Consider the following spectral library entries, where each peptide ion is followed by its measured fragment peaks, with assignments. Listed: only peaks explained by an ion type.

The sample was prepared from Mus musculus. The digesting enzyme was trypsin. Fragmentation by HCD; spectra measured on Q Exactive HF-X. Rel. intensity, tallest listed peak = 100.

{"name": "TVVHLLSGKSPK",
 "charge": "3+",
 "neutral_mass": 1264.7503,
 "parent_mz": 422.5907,
 "mz": [110.0715, 129.1023, 130.0865, 147.1130, 157.0968, 173.1284, 201.1233, 226.1536, 244.1658, 302.1768, 331.1973, 350.2184, 437.2519, 474.7855, 483.7892, 516.3141, 533.3229, 550.3361, 582.8558, 603.3448, 716.4297, 829.5105],
 "intensity": [17.6, 45.0, 23.0, 32.3, 5.0, 100.0, 20.2, 4.7, 16.8, 4.9, 9.5, 16.9, 7.7, 5.4, 35.1, 6.0, 30.4, 6.5, 6.4, 19.8, 24.2, 27.4],
 "label": ["imm H", "y1-H2O", "y1-NH3", "y1", "y3-H2O^2", "a2", "b2", "y2-H2O", "y2", "y6^2", "y3", "int(VHL)", "b4", "y9-H2O^2", "y9^2", "y5", "y10^2", "b5", "y11^2", "y6", "y7", "y8"]}
Estimated confidence: 99%